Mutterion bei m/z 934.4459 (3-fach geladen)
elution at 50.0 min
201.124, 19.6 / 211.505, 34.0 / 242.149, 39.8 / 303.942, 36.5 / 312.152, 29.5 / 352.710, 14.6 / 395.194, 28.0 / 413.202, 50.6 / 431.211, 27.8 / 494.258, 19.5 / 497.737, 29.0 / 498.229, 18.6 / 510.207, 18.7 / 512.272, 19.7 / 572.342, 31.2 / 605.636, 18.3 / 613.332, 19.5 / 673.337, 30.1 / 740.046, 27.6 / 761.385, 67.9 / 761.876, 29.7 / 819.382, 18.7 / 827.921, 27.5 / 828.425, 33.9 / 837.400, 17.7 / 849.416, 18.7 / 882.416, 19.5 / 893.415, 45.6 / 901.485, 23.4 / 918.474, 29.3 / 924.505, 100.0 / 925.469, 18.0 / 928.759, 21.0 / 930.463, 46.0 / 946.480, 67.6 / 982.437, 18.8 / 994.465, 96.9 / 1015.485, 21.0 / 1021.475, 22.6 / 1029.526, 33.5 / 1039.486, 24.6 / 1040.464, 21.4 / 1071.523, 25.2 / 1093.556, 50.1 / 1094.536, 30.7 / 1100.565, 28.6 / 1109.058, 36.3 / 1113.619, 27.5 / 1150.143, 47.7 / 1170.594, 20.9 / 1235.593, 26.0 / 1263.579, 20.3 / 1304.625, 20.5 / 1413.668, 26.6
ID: ESITVGWHEPVSNGGSAVTGYHLEM[Oxidation]K - 90%
Bond coverage: 8 of 25
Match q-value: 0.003
From protein: Titin (Ttn, A2ASS6)
Location: 28473-28498
Stretches of unproven order: E1-T4, V5-E9, P10-V11, S12-S16, G20-Y21, H22-K26
Fragment annotation: 673.337 [y5], 893.415 [y7], 994.465 [y8], 497.737 [y8^2], 1093.556 [y9], 431.211 [b4], 1039.486 [b9], 1235.593 [b11], 819.382 [b16^2], 930.463 [y8-64], 312.152 [b3-18], 413.202 [b4-18], 512.272 [b5-18], 1021.475 [b9-18], 1304.625 [b12-18], 928.759 [p-17^3], 510.207 [GWHE internal]

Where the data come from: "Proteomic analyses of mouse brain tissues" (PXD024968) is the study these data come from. The analysed material came from Mus musculus. Protease: trypsin. Fragmentation by HCD; spectra measured on Q Exactive HF.